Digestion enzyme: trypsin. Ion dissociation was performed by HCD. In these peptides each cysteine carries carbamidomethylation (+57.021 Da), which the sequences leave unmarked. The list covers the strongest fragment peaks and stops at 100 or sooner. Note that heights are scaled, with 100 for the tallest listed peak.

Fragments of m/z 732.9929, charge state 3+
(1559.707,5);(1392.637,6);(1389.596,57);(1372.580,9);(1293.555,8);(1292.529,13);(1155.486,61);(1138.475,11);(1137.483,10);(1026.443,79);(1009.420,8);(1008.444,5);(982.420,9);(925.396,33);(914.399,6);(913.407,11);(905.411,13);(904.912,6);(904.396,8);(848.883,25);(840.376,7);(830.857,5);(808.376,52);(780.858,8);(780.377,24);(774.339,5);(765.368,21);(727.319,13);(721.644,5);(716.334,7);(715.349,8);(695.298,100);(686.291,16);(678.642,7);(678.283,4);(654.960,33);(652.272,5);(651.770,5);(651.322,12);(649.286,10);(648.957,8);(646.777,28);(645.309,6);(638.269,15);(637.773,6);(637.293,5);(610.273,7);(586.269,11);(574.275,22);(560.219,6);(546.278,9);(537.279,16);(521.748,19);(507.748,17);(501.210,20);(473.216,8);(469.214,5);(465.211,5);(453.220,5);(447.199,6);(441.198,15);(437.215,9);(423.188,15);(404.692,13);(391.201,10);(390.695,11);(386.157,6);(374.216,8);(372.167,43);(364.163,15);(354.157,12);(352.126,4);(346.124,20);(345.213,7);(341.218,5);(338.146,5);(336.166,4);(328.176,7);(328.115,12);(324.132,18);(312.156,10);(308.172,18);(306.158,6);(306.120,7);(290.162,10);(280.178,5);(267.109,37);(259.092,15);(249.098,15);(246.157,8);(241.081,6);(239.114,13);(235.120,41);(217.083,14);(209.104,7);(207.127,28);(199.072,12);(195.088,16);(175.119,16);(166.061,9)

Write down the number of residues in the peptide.
Its length is 18 residues.

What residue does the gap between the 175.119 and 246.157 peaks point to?
For a gap of 71.038, the match is alanine (A), with residue mass 71.037.

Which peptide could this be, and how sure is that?
YAHEHGIPHETCNNYQAR [confident]

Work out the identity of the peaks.
175.119	y1 +R
246.157	y2 +A
374.216	y3 +Q
537.279	y4 +Y
651.322	y5 +N
765.368	y6 +N
925.396	y7 +C
1026.443	y8 +T
1155.486	y9 +E
646.777	y10^2+ +H
1389.596	y11 +P
1559.707	y13 +GI
848.883	y14^2+ +H
913.407	y15^2+ +E
654.960	y16^3+ +H
678.642	y17^3+ +A
372.167	b3 +YAH
501.210	b4 +E
638.269	b5 +H
808.376	b7 +GI
404.692	b7^2+
453.220	b8^2+ +P
521.748	b9^2+ +H
586.269	b10^2+ +E
830.857	b14^2+
1009.420	y8-NH3
1137.483	y9-H2O
637.773	y10-H2O^2+
1372.580	y11-NH3
686.291	y11-H2O^2+
840.376	y14-NH3^2+
904.396	y15-H2O^2+
354.157	b3-H2O
473.216	a4
610.273	a5
780.377	a7
727.319	p-NH3^3+
195.088	HG internal
209.104	AH internal
235.120	PH internal
239.114	HE-CO internal
249.098	HE-H2O internal
267.109	HE internal
306.120	EHG-H2O internal
308.172	HGI internal
324.132	EHG internal
338.146	AHE internal
364.163	PHE internal
437.215	EHGI internal
465.211	PHET internal